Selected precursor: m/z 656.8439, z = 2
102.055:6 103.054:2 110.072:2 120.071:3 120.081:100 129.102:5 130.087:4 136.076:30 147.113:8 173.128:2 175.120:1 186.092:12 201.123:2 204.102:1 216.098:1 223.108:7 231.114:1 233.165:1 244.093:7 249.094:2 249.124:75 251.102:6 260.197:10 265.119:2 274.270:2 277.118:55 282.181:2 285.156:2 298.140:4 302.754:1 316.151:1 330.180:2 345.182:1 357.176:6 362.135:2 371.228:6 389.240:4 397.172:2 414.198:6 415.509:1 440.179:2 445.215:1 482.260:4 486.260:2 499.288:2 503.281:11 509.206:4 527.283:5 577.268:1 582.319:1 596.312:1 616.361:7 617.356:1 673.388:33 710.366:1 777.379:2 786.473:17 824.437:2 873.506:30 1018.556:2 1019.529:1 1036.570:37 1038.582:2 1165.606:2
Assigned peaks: immonium E at 102.055 | immonium F at 120.081 | y1-H2O at 129.102 | y1-NH3 at 130.087 | immonium Y at 136.076 | y1 at 147.113 | int. SL-CO at 173.128 | int. SL at 201.123 | int. NE-CO at 216.098 | int. YS-CO at 223.108 | int. NE at 244.093 | a2 at 249.124 | int. YS at 251.102 | y2 at 260.197 | b2 at 277.118 | int. GLN at 285.156 | int. LNE at 357.176 | y3-H2O at 371.228 | y3 at 389.240 | int. GLNE at 414.198 | b3 at 440.179 | y4-NH3 at 486.260 | y4 at 503.281 | b4-H2O at 509.206 | y5 at 616.361 | y6 at 673.388 | y7 at 786.473 | y8 at 873.506 | y9-H2O at 1018.556 | y9-NH3 at 1019.529 | y9 at 1036.570 | y10 at 1165.606
Matches:
1. FEYSLGLNELK (confident)
Mods: none; Calculated monoisotopic mass: 1311.6711 Da; Share of listed intensity explained: 87%; Bonds covered: 10 of 10; From protein: MIP17260p (Prip, D3DMU9); Species: Drosophila melanogaster; Precursor neutral mass: 1311.673 Da; Order not shown by the fragments: none

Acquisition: The sample material stems from Drosophila melanogaster. Sample conditions: material: flight muscle. Proteins were cut into peptides with trypsin. Measured on Q Exactive HF (HCD).